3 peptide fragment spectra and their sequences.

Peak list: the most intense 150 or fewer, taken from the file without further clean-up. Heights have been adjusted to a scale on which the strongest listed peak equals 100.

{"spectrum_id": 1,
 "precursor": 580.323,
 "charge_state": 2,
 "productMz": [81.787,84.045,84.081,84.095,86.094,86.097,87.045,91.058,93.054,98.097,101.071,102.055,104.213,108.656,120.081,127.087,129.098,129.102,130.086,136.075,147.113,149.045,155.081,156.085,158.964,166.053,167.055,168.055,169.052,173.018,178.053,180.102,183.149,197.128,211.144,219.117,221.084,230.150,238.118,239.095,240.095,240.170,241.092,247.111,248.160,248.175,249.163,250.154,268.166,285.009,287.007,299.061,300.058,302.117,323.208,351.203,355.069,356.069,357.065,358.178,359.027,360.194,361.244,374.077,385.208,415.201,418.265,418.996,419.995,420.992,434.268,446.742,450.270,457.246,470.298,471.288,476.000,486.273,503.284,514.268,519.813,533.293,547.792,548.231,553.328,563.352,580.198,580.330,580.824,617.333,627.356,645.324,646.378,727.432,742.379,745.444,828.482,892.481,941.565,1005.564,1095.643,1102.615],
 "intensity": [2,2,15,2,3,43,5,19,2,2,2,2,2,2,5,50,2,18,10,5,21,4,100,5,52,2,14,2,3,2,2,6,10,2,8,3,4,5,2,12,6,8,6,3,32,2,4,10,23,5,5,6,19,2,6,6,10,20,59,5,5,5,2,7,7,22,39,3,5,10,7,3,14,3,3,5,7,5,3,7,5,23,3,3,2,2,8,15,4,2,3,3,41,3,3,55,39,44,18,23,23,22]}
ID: GPLM(+15.99)VIDGITK (high)
Backbone bonds with an ion: 10 of 10; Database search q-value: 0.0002
Labelled peaks:
mz,ion
147.113,y1
248.160,y2
361.244,y3
418.265,y4
533.293,y5
646.378,y6
745.444,y7
892.481,y8
446.742,y8 2+
1005.564,y9
503.284,y9 2+
1102.615,y10
155.081,b2
268.166,b3
415.201,b4
514.268,b5
627.356,b6
742.379,b7
129.102,y1-H2O
130.086,y1-NH3
230.150,y2-H2O
727.432,y7-H2O
828.482,y8-CH4SO
941.565,y9-CH4SO
471.288,y9-CH4SO 2+
250.154,b3-H2O
351.203,b4-CH4SO
450.270,b5-CH4SO
563.352,b6-CH4SO
127.087,a2
240.170,a3
486.273,a5
183.149,int PL-CO
211.144,int PL
219.117,int M(+15.99)V-CO
247.111,int M(+15.99)V
358.178,int PLM(+15.99)
360.194,int LM(+15.99)V
385.208,int VIDG
457.246,int PLM(+15.99)V
84.081,immonium K-NH3
86.097,immonium L/I
156.085,b2 13C
249.163,y2 13C

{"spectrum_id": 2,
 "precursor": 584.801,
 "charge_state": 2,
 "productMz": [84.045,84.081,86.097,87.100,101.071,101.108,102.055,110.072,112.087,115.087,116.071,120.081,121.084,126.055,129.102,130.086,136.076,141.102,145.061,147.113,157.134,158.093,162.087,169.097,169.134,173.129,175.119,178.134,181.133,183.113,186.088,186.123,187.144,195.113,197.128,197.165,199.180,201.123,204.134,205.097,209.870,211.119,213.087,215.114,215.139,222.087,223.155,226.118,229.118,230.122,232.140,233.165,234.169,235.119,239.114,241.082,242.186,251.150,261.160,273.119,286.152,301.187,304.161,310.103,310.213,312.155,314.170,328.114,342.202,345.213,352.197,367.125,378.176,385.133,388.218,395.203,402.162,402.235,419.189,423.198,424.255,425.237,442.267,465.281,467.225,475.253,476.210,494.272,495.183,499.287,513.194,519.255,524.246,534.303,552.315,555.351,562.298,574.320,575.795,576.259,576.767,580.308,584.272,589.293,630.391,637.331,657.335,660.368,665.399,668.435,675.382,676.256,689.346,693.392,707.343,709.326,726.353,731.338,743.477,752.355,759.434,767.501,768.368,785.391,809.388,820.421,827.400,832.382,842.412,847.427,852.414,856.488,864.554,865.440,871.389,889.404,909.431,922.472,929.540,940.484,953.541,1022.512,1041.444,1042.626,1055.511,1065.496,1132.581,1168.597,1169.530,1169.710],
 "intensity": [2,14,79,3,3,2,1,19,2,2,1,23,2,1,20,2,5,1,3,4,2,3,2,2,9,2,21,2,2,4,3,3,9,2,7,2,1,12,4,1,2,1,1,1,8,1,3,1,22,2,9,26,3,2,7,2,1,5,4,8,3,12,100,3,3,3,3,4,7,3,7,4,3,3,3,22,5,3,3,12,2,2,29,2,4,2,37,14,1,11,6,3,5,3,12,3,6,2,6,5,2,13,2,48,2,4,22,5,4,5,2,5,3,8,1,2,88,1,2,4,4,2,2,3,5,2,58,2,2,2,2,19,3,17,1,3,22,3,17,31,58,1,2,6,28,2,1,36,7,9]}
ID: LDLTHLGDER (high)
Backbone bonds with an ion: 9 of 9; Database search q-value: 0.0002
Labelled peaks:
mz,ion
175.119,y1
304.161,y2
419.189,y3
476.210,y4
589.293,y5
726.353,y6
827.400,y7
940.484,y8
1055.511,y9
229.118,b2
342.202,b3
580.308,b5
693.392,b6
865.440,b8
158.093,y1-NH3
286.152,y2-H2O
402.162,y3-NH3
709.326,y6-NH3
809.388,y7-H2O
922.472,y8-H2O
519.255,y9-H2O 2+
425.237,b4-H2O
562.298,b5-H2O
675.382,b6-H2O
847.427,b8-H2O
201.123,a2
552.315,a5
665.399,a6
575.795,precursor-H2O 2+
1168.597,precursor
187.144,int LT-CO
197.128,int LT-H2O
211.119,int TH-CO
215.139,int LT
223.155,int HL-CO
239.114,int TH
251.150,int HL
352.197,int LTH
423.198,int HLGD
465.281,int LTHL
467.225,int DLTH
84.045,immonium E-H2O
86.097,immonium L/I
102.055,immonium E
110.072,immonium H
112.087,immonium R-NH3
87.100,immonium L/I 13C
230.122,b2 13C

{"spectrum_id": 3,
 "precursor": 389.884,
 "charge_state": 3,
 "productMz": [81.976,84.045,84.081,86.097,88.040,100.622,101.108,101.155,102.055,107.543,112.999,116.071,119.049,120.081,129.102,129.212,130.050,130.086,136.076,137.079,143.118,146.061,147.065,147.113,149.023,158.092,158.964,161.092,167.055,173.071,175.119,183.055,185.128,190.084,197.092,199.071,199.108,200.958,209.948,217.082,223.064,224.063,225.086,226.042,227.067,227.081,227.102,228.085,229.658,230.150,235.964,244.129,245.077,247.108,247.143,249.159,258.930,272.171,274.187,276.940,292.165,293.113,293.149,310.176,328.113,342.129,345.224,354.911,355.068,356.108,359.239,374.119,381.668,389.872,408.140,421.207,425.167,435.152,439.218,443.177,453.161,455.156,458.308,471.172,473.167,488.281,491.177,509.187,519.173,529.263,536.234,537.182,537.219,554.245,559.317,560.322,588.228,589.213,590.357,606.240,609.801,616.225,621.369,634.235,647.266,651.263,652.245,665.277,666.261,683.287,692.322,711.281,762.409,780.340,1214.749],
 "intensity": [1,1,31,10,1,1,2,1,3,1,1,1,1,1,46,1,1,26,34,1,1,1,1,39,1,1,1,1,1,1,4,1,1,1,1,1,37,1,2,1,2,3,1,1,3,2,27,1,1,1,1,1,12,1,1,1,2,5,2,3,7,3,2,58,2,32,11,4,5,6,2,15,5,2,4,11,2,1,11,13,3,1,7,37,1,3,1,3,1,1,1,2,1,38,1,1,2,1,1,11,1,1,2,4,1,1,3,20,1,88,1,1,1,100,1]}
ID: TKDTTYLAVR (fairly high)
Backbone bonds with an ion: 6 of 9; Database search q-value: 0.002
Labelled peaks:
mz,ion
175.119,y1
274.187,y2
345.224,y3
458.308,y4
229.658,y4 2+
621.369,y5
230.150,b2
158.092,y1-NH3
529.263,b5-H2O
692.322,b6-H2O
439.218,b8-NH3 2+
84.081,immonium K-NH3
86.097,immonium L/I
88.040,immonium D
101.108,immonium K
136.076,immonium Y
137.079,immonium Y 13C

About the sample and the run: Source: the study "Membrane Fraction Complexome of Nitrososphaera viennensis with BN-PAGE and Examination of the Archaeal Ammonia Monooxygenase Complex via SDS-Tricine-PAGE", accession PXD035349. The sample comes from Nitrososphaera viennensis EN76. Sample conditions: strain: EN76; material: membrane fraction; medium: freshwater medium with ammonium chloride and pyruvate; setting: continuous bioreactor culture; extract: n-dodecyl-beta-D-maltoside solubilised membrane proteins, gel bands. Proteins were subjected to digestion with trypsin. These spectra were measured on Q Exactive HF. Multiply charged fragments may be listed at their singly charged m/z, since the data were charge-deconvoluted.